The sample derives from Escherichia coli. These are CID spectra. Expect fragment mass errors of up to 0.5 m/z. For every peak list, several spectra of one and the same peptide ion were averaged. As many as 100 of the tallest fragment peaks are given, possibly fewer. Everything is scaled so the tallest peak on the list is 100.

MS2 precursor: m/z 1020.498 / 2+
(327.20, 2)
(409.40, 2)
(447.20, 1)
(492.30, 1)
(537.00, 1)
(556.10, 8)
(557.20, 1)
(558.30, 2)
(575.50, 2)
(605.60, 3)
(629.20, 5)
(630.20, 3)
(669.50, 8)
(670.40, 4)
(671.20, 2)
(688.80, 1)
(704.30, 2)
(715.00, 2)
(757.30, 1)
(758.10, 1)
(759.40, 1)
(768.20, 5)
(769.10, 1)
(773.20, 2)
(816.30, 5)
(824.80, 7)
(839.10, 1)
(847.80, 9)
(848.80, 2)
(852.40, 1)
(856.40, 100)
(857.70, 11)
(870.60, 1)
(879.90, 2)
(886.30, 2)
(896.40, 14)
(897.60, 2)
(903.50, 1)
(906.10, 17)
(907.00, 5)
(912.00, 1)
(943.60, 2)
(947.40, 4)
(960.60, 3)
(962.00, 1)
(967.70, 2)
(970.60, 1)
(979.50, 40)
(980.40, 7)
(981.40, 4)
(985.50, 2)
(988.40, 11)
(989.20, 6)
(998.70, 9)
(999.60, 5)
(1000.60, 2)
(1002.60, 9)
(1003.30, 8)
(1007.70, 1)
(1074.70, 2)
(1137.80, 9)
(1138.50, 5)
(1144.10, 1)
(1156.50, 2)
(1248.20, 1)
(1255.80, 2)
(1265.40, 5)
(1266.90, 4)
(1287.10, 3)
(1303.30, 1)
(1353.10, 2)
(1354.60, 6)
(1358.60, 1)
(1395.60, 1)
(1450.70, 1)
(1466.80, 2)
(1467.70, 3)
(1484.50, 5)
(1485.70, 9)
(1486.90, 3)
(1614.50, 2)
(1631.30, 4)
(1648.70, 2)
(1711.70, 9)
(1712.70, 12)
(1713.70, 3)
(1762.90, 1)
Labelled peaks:
556.10,y4+
557.20,y4+ isotope
669.50,y5+
670.40,y5+ isotope
768.20,y6+
769.10,y6+ isotope
847.80,y14-H2O++ or y14-NH3++
856.40,y14++
886.30,b8-NH3+
896.40,y7+
897.60,y7+ isotope
906.10,y15++
988.40,a9+
1137.80,y9+
1265.40,y10+
1354.60,b12-NH3+
1466.80,b13-H2O+
1484.50,b13+
1485.70,y12+
1711.70,y14+
1712.70,y14+ isotope
First choice: QTVPEGYQLQQVLM[Oxidation]M[Oxidation]SR
Probability correct: 99%
Modified residues: oxidation on M14 and oxidation on M15; Chemical formula: C86H142N24O29S2; Theoretical neutral mass: 2038.9816 Da; Intensity explained: 52%; Species: Escherichia coli; Order taken from the database: Q1-T2, P4-E5, G6-Y7, L9-Q10, M14-R17